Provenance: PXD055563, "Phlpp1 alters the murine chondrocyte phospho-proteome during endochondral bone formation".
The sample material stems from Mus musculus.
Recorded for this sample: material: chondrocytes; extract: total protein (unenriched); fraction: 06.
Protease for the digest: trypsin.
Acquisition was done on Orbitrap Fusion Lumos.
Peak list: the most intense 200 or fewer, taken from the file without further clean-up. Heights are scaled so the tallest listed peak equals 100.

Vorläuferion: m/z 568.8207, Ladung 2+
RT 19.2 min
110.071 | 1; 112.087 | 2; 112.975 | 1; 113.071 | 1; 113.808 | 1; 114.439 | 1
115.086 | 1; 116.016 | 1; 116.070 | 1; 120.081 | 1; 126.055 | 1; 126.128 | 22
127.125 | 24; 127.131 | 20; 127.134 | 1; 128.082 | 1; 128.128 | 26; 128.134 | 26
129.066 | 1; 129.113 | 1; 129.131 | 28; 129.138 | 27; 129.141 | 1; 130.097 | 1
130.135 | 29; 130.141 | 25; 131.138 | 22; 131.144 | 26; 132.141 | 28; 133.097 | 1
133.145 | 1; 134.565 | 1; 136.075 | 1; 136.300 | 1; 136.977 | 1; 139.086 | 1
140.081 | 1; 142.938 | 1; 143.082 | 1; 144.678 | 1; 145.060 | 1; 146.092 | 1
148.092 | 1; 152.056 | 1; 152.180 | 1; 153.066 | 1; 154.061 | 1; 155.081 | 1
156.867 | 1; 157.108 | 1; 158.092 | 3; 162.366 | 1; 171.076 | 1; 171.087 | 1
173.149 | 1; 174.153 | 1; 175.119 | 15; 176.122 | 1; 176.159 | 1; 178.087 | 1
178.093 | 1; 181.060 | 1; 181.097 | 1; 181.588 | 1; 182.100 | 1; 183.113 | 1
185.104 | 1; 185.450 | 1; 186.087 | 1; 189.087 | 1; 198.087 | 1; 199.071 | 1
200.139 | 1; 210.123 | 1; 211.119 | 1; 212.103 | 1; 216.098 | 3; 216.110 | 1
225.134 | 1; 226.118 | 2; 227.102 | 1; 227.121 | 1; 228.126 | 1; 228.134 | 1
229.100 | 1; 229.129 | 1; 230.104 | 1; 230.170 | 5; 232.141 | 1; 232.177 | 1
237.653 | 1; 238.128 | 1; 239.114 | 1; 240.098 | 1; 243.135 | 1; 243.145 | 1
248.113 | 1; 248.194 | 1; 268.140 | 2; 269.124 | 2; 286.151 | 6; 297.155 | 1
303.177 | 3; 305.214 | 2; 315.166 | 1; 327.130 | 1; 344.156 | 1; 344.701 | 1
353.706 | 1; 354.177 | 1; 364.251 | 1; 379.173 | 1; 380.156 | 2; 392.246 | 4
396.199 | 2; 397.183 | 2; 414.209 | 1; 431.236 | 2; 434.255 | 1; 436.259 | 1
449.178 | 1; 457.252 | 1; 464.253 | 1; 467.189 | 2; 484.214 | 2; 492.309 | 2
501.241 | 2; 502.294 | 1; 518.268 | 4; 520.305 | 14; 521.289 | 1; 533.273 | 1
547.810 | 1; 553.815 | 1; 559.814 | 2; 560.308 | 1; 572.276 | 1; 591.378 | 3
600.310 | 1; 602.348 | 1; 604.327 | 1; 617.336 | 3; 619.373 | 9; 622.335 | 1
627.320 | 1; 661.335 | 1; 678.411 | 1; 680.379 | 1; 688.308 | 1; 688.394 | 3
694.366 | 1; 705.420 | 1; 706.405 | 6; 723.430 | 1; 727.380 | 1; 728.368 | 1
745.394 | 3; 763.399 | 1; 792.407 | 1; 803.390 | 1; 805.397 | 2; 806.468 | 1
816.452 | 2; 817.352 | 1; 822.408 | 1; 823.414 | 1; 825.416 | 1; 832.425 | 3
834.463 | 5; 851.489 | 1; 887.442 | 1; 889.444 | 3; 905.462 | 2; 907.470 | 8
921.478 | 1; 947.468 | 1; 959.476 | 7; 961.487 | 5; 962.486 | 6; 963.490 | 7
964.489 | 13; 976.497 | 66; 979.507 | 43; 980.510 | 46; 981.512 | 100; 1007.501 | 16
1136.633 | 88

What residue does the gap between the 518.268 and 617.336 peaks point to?
The two peaks differ by 99.068; this matches valine (V), residue mass 99.068.

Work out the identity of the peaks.
y1 +R (175.119) | y2 +Q (303.177) | y3 +Q (431.236) | y4 +S (518.268) | y5 +V (617.336) | y6 +Q (745.394) | b1 +(+304.21)-S (392.246) | b2 +Q (520.305) | b3 +V (619.373) | b4 +S (706.405) | b5 +Q (834.463) | y1-H2O (157.108) | y1-NH3 (158.092) | y2-NH3 (286.151) | y3-NH3 (414.209) | y4-NH3 (501.241) | y5-NH3 (600.310) | y6-H2O (727.380) | y6-NH3 (728.368) | b2-H2O (502.294) | b3-NH3 (602.348) | b4-H2O (688.394) | b5-H2O (816.452) | a1 (364.251) | a2 (492.309) | a3 (591.378) | a4 (678.411) | a5 (806.468) | prec-H2O²⁺ (559.814) | prec-NH3²⁺ (560.308) | prec (1136.633) | immonium R-NH3 (112.087) | immonium R (129.113) | cleaved tag (305.214) | reporter ion (126.128) | reporter ion (127.125) | reporter ion (127.131) | reporter ion (127.134) | reporter ion (128.128) | reporter ion (128.134) | reporter ion (129.131) | reporter ion (129.138) | reporter ion (129.141) | reporter ion (130.135) | reporter ion (130.141) | reporter ion (131.138) | reporter ion (131.144) | reporter ion (132.141) | reporter ion (133.145) | y1 M+1 (176.122)

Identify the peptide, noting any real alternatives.
- (+304.21)-SQVSQQR | confident, 99%